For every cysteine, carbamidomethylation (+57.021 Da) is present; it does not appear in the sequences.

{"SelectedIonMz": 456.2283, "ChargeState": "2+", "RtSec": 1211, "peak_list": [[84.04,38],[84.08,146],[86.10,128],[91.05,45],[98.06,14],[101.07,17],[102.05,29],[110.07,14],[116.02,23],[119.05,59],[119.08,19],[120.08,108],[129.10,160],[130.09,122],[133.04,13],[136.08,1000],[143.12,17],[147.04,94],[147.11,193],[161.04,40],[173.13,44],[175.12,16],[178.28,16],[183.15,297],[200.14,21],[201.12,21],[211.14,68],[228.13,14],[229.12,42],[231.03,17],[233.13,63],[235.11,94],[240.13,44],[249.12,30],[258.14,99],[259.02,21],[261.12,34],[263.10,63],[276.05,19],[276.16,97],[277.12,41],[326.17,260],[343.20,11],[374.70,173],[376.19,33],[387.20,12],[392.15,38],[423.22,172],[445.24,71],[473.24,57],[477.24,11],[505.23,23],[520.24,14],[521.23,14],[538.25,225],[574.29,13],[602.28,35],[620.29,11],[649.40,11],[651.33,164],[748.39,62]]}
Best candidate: YPIDFEK (0.99)
Molecular formula: C44H62N8O13
Theoretical neutral mass: 910.4436 Da
Mass error: -1.7 ppm
Explained intensity: 85%
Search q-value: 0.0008
Source protein: Ubiquitin-like modifier-activating enzyme 1 (UBA1, P22314)
Location: 845-851
Protein's organism: Homo sapiens
Order taken from the database: none
Assigned peaks: 84.04 = imm E-H2O, 84.08 = imm K-NH3, 86.10 = imm L/I, 102.05 = imm E, 120.08 = imm F, 129.10 = y1-H2O, 130.09 = y1-NH3, 136.08 = imm Y, 147.11 = y1, 183.15 = int(PI-CO), 201.12 = int(ID-CO), 211.14 = int(PI), 229.12 = int(ID), 233.13 = a2, 235.11 = int(DF-CO), 249.12 = int(FE-CO), 258.14 = y2-H2O, 261.12 = b2, 263.10 = int(DF), 276.16 = y2, 277.12 = int(FE), 326.17 = y5^2+, 374.70 = y6^2+, 376.19 = int(IDF), 392.15 = int(DFE), 423.22 = y3, 473.24 = int(PIDF), 505.23 = int(IDFE), 520.24 = y4-H2O, 521.23 = y4-NH3, 538.25 = y4, 602.28 = int(PIDFE), 651.33 = y5, 748.39 = y6

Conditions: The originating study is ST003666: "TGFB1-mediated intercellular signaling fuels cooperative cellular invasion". Sample organism: Homo sapiens. Recorded for this sample: material: conditioned medium; strain: follower subpopulation. The peptides come from proteins digested with trypsin. These are HCD spectra acquired on Thermo Orbitrap Fusion Lumos Tribrid.